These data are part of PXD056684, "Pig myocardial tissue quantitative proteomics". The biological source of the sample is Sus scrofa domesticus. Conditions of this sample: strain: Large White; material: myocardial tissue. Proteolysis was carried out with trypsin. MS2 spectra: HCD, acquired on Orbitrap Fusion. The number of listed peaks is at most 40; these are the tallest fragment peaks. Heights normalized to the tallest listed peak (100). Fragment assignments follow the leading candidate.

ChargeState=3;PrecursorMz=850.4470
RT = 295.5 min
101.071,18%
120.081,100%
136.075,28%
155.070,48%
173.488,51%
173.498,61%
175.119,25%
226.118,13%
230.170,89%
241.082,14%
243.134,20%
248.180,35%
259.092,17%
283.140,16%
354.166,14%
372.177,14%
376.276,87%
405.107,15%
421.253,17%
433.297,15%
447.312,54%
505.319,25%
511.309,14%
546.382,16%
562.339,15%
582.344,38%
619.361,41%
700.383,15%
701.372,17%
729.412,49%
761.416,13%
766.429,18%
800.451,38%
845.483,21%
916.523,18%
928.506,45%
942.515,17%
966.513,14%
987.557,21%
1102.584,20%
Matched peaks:
imm. Q	101.071
imm. F	120.081
y1	175.119
intact tag	230.170
b3	511.309
b4	582.344
b5	729.412
b6	800.451
y7	845.483
y8	916.523
b7	928.506
y9	987.557
y10	1102.584
Peptide call: (tmt)-E(-h2o)VAAFAQFGSDLDAATQQLLSR
Probability: 40%